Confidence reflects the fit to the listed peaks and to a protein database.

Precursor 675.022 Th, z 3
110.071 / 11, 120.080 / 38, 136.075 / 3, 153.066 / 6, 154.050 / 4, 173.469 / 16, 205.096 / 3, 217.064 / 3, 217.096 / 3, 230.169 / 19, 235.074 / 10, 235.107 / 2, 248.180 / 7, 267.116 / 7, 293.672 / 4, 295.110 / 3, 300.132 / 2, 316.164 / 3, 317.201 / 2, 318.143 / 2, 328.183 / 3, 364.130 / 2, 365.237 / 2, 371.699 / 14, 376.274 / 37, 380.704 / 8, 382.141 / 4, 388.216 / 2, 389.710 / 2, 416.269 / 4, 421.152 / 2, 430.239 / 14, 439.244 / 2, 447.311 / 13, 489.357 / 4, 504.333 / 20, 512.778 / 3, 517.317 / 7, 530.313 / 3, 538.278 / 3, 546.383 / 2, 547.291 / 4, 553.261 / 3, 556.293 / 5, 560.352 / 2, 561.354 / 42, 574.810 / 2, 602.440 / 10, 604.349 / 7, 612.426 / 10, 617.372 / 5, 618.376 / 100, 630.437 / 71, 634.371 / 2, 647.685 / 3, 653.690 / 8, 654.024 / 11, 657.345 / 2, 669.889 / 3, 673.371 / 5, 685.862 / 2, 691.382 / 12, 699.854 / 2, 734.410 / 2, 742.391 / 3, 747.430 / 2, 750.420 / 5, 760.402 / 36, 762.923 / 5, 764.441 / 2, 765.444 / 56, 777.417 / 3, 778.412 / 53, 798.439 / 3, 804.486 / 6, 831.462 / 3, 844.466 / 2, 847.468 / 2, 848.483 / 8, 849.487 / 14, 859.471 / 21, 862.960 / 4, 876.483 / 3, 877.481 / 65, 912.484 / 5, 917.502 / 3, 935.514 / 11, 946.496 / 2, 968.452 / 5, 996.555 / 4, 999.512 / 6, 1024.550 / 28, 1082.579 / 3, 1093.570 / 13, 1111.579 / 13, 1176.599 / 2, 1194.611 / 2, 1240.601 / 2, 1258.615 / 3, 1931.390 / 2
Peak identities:
376.274 y1+
447.311 y2+
504.333 y3+
561.354 y4+
618.376 y5+
765.444 y6+
912.484 y7+
999.512 y8+
317.201 b1+
416.269 b2+
517.317 b3+
604.349 b4+
691.382 b5+
778.412 b6+
877.481 b7+
1024.550 b8+
1111.579 b9+
1258.615 b10+
848.483 y7-CH4SO+
935.514 y8-CH4SO+
1082.579 y9-CH4SO+
673.371 b5-H2O+
760.402 b6-H2O+
859.471 b7-H2O+
1093.570 b9-H2O+
1194.611 b10-CH4SO+
1240.601 b10-H2O+
750.420 a6+
849.487 a7+
996.555 a8+
653.690 precursor-CH4SO+++
205.096 int. FG
217.064 int. SM(ox)-H2O
217.096 int. FS-H2O
235.074 int. SM(ox)
235.107 int. FS
267.116 int. M(ox)F-CO
295.110 int. M(ox)F
364.130 int. FSM(ox)-H2O
382.141 int. FSM(ox)
120.080 imm. F
230.169 intact tag
654.024 precursor-CH4SO+++ isotope
Hits:
1. (tmt)-SVTSSSVFSM(ox)FGGGAK(tmt) [firm]
Chemical formula: C83[13C]8H145N19[15N]2O28S
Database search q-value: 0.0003

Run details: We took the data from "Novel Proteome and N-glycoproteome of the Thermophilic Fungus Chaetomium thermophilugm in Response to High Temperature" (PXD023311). Taxonomy: Thermochaetoides thermophila. Sample conditions: strain: CGMCC 3.17990; material: mycelium; medium: CCM medium; time: 3 days growth; temperature: 30, 50 and 55 °C mixed in one TMT set; fraction: 7. The peptides come from proteins digested with trypsin. Measured on Q Exactive Plus (HCD).